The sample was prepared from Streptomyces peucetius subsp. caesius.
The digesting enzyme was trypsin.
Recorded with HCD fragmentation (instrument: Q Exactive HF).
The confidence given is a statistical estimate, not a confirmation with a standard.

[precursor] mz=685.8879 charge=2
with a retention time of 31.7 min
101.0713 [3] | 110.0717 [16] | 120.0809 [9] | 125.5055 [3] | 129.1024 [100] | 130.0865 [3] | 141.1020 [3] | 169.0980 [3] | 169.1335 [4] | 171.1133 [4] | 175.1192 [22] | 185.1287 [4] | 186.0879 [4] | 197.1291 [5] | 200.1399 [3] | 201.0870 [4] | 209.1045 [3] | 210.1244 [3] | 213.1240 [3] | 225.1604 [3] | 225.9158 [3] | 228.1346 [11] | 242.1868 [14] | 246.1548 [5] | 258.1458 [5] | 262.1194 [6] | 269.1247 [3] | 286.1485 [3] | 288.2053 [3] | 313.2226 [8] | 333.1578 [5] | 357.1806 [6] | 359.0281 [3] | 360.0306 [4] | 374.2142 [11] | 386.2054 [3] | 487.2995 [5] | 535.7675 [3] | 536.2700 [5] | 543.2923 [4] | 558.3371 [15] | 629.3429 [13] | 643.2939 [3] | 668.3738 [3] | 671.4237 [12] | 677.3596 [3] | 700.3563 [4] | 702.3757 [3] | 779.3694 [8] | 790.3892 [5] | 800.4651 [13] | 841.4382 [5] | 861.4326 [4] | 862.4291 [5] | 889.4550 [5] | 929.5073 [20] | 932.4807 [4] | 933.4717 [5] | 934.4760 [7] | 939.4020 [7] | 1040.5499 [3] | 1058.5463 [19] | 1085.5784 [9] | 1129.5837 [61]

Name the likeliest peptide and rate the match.
1) LKAEEEIAIAQR | 99%

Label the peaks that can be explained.
1129.58 y10 | 175.12 y1 | 929.51 y8 | 1058.55 y9 | 558.34 y5 | 242.19 b2 | 629.34 y11++ | 800.47 y7 | 671.42 y6 | 374.21 y3 | 313.22 b3 | 487.30 y4 | 201.09 internal AE | 185.13 internal IA | 700.36 b6 | 200.14 internal KA | 286.15 y2-NH3 | 101.07 imm(Q) | 225.16 b2-NH3 | 1040.55 y9-H2O

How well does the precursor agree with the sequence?
Using the theoretical m/z of 685.8855, one obtains an error of +3.4 ppm.

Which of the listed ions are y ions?
y1, y3, y4, y5, y6, y7, y8, y9, y10 and y11.